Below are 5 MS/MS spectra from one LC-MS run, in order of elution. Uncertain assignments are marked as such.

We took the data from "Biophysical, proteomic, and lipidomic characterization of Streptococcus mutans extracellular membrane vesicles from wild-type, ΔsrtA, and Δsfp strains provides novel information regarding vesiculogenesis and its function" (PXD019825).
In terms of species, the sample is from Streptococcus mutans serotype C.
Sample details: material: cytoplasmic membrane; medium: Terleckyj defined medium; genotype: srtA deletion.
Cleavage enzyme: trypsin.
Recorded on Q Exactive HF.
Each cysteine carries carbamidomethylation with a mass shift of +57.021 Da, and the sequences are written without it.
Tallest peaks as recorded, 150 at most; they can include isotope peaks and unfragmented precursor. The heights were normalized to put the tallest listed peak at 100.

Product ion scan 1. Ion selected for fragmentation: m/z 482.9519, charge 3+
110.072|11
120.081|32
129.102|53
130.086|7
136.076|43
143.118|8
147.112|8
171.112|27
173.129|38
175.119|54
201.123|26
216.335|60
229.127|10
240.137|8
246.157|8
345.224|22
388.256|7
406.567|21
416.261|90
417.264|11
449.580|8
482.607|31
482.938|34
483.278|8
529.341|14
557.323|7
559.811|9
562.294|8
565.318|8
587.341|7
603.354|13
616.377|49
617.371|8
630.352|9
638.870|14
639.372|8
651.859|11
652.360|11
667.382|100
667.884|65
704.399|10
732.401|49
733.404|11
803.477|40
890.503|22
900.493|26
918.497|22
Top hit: no confident match

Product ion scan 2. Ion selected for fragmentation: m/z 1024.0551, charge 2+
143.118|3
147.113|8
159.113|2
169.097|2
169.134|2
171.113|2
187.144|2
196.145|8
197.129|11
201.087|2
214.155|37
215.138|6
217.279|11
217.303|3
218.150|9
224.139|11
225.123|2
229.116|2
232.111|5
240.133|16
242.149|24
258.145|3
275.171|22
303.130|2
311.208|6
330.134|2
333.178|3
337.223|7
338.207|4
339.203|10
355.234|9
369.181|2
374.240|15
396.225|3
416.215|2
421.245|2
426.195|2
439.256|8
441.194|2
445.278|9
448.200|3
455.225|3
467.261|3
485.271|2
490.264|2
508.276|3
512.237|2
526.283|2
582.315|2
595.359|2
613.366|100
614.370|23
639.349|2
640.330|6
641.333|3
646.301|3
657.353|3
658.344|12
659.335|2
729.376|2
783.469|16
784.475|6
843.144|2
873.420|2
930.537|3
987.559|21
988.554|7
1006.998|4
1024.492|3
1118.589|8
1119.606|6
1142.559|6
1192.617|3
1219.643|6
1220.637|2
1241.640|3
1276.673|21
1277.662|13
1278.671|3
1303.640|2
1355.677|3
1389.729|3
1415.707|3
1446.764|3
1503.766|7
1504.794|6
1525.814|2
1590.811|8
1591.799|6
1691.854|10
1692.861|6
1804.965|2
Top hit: unidentified
Some peaks fit a peptide that may have been co-isolated: GISVEAEVGTIGGEEDGIIGRGELAPIDDAK (3+), giving 147.113 y1+, 171.113 b2+, 218.150 y2+, 258.145 b3+, 333.178 y3+, 448.200 y4+, 658.344 y6+, 729.376 y7+

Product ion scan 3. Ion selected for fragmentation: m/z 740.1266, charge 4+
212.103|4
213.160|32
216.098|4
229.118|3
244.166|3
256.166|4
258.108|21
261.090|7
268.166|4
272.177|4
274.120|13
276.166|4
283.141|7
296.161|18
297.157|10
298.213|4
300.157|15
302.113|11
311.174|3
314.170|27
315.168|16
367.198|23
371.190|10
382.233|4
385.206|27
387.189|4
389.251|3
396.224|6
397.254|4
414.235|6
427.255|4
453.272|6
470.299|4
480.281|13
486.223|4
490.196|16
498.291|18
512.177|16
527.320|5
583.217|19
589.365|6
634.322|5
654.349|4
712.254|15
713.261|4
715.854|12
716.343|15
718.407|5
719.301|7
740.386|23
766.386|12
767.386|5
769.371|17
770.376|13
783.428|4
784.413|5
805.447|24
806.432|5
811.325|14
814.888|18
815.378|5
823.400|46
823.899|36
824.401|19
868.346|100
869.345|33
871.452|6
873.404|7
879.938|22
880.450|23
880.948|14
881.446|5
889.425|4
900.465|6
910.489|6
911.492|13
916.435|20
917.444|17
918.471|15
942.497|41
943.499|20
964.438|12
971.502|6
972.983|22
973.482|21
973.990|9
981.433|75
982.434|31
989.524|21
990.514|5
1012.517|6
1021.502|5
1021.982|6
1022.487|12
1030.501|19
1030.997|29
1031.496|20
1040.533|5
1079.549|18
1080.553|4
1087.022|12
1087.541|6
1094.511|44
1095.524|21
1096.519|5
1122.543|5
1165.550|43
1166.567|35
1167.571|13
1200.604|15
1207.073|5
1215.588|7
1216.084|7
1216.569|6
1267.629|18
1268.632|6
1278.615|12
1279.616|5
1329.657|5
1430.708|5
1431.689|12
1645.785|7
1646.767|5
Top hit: IVNSLGEAIDWINTYTSHHSESIITR isolated at M+1 (confidence 0.90)
Peak assignments: 823.400 y14++, 942.497 y8+, 823.899 y14++ iso1, 213.160 b2+, 1030.997 y17++ iso1, 314.170 int(EAI), 805.447 y7+, 879.938 y15++, 972.983 y16++, 973.482 y16++ iso1, 258.108 int(GEA), 943.499 y8+ iso1, 1031.496 y17++ iso2, 1030.501 y17++, 824.401 y14++ iso2, 296.161 int(EAI-H2O), 814.888 y14-NH3++, 1267.629 y11+, 1079.549 y9+, 315.168 int(NSL), 300.157 int(LGE), 1022.487 y17-NH3++ iso1, 766.386 y13++, 715.854 y12++, 1087.022 y18++, 297.157 int(NSL-H2O), 371.190 int(LGEA), 973.990 y16++ iso2, 1645.785 y14+, 1216.084 y21++ iso1, 1215.588 y21++, 589.365 y5+, 1021.982 y17-NH3++, 1268.632 y11+ iso1, 414.235 b4+, 396.224 b4-H2O+, 1012.517 b10+, 1021.502 y17-H2O++, 634.322 y11++, 1207.073 y21-NH3++, 1430.708 y12+, 527.320 b5+, 784.413 b8+, 718.407 y6+, 1122.543 y19++, 1080.553 y9+ iso1, 276.166 y2+, 387.189 int(SLGE), 389.251 y3+

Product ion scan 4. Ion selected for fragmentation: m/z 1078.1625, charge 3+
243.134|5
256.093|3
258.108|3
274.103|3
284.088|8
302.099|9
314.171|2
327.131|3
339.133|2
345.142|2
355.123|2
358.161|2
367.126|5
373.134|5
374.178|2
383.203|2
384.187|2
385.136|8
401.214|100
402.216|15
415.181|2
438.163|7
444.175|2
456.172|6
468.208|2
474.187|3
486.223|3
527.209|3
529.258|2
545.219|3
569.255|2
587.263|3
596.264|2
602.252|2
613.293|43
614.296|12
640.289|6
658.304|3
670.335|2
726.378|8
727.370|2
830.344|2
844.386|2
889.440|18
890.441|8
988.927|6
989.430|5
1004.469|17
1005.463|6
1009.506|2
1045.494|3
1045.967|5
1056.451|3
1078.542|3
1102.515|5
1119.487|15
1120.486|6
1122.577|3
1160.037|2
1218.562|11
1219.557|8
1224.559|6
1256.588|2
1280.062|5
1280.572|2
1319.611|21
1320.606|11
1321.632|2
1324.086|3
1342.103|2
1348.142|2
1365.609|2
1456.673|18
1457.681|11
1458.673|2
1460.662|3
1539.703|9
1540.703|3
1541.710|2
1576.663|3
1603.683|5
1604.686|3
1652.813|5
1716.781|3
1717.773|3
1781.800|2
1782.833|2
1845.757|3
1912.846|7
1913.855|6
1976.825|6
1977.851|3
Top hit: ALEGDTAQEDIIMELM[+15.9949]HTVDDYIPDPER (confidence 0.85); or ALEGDTAQEDIIM[+15.9949]ELMHTVDDYIPDPER (confidence 0.10)
The fragments leave the site open.
Peak assignments, taking the likeliest candidate: 401.214 y3+, 613.293 y5+, 1319.611 y11+, 889.440 y7+, 1456.673 y12+, 1004.469 y8+, 402.216 y3+ iso1, 1119.487 y9+, 614.296 y5+ iso1, 1320.606 y11+ iso1, 1457.681 y12+ iso1, 1218.562 y10+, 1539.703 y13-CH4SO+, 302.099 int(EGD), 284.088 int(EGD-H2O), 726.378 y6+, 1219.557 y10+ iso1, 890.441 y7+ iso1, 1120.486 y9+ iso1, 988.927 y16++, 640.289 b7-H2O+, 243.134 int(LE), 1603.683 y13+, 989.430 y16++ iso1, 373.134 int(QED), 1540.703 y13-CH4SO+ iso1, 658.304 b7+, 587.263 b6+, 274.103 int(GDT), 256.093 int(GDT-H2O), 1716.781 y14+, 1604.686 y13+ iso1, 486.223 b5+, 1717.773 y14+ iso1, 258.108 int(QE), 1045.494 y17++, 1256.588 b12+, 415.181 int(LEGD), 1541.710 y13-CH4SO+ iso2, 383.203 y3-H2O+, 345.142 int(GDTA), 1365.609 y23-NH3++, 1458.673 y12+ iso2, 358.161 int(EDI), 596.264 y5-NH3+, 384.187 y3-NH3+, 444.175 int(AQED), 569.255 b6-H2O+, 468.208 b5-H2O+, 314.171 b3+, 355.123 int(QED-H2O)

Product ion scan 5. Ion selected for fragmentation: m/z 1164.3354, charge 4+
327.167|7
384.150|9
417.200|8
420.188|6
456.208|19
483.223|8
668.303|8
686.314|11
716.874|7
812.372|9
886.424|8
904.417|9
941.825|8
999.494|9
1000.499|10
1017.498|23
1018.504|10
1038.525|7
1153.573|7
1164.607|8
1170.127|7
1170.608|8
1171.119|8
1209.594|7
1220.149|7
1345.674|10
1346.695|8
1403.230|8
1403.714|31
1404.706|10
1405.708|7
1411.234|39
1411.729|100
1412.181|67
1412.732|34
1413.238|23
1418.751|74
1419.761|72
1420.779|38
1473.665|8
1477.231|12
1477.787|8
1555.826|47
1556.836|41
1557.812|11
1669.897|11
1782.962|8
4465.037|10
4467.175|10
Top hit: no confident match